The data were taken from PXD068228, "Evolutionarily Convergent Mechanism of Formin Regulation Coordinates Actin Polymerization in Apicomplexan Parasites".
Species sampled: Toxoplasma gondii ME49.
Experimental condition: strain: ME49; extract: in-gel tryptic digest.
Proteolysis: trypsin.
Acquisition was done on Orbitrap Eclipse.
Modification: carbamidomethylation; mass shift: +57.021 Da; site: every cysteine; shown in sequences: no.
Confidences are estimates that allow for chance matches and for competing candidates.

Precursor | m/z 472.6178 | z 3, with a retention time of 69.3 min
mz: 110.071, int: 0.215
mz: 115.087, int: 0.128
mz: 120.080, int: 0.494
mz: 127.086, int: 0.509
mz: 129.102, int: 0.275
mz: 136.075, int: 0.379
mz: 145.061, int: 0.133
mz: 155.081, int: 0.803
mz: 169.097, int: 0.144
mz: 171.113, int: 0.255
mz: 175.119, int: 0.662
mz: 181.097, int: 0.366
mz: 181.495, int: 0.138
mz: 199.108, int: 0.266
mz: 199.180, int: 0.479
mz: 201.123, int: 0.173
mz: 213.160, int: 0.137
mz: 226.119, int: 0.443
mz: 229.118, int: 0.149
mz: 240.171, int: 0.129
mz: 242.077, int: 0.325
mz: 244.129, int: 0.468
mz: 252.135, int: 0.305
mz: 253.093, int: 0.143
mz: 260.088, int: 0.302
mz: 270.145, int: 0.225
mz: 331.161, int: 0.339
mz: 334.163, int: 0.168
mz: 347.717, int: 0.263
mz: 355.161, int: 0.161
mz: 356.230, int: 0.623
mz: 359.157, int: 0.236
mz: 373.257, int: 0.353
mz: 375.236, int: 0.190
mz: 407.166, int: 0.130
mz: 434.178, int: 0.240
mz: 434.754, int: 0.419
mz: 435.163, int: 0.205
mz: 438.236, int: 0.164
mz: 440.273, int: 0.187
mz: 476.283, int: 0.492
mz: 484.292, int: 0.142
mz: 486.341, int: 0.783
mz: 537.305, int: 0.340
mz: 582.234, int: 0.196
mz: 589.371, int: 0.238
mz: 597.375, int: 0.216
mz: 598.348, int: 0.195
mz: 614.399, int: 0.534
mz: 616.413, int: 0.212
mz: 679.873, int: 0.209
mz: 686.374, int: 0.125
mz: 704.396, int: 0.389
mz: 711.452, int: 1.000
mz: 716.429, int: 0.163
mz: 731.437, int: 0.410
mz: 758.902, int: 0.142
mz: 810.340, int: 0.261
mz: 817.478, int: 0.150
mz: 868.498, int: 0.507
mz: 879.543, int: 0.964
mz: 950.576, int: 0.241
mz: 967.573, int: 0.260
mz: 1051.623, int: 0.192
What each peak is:
175.119 y1+
373.257 y3+
486.341 y4+
614.399 y5+
711.452 y6+
356.230 y6++
879.543 y8+
440.273 y8++
950.576 y9+
1051.623 y10+
155.081 b2+
537.305 b6+
597.375 y5-NH3+
347.717 y6-NH3++
127.086 a2+
240.171 a3+
252.135 int. PTA-H2O
270.145 int. PTA
438.236 int. PTAPA
Best candidate: GPIPTAPAPQIVVR
Reliability: secure
PTMs: none
Calculated monoisotopic mass: 1414.8296 Da
Precursor error: +1.4 ppm
Matched intensity: 42%
Bond coverage: 9 of 13
Measured neutral mass: 1414.832 Da
Stretches of unproven order: G1-P2, I3-P4, P7-A8